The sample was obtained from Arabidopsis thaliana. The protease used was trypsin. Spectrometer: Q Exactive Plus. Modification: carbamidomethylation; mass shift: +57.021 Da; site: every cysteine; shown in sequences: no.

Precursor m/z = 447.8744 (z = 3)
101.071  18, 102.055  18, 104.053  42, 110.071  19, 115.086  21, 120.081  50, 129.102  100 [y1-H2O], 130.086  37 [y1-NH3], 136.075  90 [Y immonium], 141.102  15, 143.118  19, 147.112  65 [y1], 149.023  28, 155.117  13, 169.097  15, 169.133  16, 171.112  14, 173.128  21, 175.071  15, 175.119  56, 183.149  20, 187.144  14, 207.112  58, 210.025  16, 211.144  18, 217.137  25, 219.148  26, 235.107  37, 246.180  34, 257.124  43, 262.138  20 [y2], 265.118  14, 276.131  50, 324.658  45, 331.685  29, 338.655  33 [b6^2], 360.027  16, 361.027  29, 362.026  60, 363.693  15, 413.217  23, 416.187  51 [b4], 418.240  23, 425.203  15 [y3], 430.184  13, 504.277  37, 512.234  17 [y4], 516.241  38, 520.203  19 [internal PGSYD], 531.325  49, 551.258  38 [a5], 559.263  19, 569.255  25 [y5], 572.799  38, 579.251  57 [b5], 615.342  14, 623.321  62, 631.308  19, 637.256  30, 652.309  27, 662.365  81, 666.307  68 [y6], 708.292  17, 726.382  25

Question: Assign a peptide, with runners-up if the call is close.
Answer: GSDRYPPGSYDK
ID confidence: very high

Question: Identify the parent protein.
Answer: Glycine-rich RNA-binding protein RZ1C (RZ1C, Q8RWN5), residues 234 to 245 (not unique: other genes encoding it, 2).

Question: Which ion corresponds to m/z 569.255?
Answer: Ion y5 is the peak at m/z 569.255: the last 5 residues (GSYDK), charge 1+.

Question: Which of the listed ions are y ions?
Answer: y1, y2, y3, y4, y5 and y6.